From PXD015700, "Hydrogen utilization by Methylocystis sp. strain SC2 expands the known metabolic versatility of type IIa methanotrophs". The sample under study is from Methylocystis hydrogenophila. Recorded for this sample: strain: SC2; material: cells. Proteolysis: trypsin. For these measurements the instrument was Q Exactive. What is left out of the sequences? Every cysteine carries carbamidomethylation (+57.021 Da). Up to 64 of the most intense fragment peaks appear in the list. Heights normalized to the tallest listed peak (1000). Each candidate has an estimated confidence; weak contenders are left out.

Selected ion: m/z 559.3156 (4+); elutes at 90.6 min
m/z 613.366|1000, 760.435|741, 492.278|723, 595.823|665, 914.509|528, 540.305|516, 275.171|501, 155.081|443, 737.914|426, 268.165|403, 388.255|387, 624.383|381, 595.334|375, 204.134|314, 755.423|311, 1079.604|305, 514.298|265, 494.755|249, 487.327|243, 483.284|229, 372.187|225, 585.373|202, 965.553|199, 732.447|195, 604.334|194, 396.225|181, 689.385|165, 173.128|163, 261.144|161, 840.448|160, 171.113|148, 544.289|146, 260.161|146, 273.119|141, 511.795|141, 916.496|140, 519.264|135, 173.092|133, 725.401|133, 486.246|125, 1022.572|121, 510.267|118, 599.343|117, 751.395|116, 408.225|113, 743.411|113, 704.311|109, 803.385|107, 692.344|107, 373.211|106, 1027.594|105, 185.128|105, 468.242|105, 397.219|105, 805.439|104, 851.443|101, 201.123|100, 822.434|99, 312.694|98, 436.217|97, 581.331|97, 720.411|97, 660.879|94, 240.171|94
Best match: KINSAVFPGLQGGPLMHVIAGK (99%)
Molecular formula: C102H168N28O26S
Share of listed intensity explained: 73%
Order not shown by the fragments: K1-A5, P14-L15, G21-K22
Peak labels:
internal PG	155.081
internal AV	171.113
internal IA	185.128
y2	204.134
internal PGL	268.165
internal NSA	273.119
y3	275.171
y6²⁺	312.694
internal NSAV	372.187
y4	388.255
internal PGLQ	396.225
y9²⁺	483.284
y5	487.327
y15³⁺	492.278
internal PGLQGG	510.267
y10²⁺	511.795
b5	514.298
y11²⁺	540.305
a6	585.373
y12-NH3²⁺	595.823
y12²⁺	604.334
b6	613.366
y6	624.383
y13²⁺	660.879
y14²⁺	689.385
y15²⁺	737.914
b7-NH3	743.411
y7	755.423
b7	760.435
b9	914.509
y9	965.553
y10	1022.572
b10	1027.594
y11	1079.604